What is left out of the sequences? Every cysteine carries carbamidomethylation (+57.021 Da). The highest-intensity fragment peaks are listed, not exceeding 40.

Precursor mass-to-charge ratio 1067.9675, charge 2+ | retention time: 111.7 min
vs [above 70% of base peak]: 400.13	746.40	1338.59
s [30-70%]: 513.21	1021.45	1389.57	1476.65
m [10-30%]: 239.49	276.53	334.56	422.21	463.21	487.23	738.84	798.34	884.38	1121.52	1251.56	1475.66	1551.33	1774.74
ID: (pyro)-QQCLFHSMVCDGIIQCR
Confidence: very strong
Other candidates: none close
Formula: C88H139N27O27S4 | Monoisotopic mass: 2133.9217 Da | Mass error: -0.6 ppm | Backbone bonds with an ion: 8 of 16 | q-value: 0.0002 | From protein: Sortilin-related receptor (SORL1, Q92673) | Location: 1287-1303 | Protein's organism: Homo sapiens | Precursor neutral mass: 2133.920 Da | Order taken from the database: Q1-C3, M8-V9, C10-D11, G12-I14, Q15-R17
Ion assignments:
- 400.13: b3+
- 463.21: y3+
- 513.21: b4+
- 746.40: y6+
- 884.38: b7+
- 1021.45: y8+
- 1251.56: y10+
- 1338.59: y11+
- 1475.66: y12+

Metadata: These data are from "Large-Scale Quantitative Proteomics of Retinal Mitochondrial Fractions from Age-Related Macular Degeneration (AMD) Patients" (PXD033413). The biological source of the sample is Homo sapiens. Experimental condition: material: retinal pigment epithelium, organelle-enriched fraction; clinical group: early AMD (Minnesota Grading System stage 2). Protease for the digest: trypsin. MS/MS acquired on Orbitrap Fusion Lumos.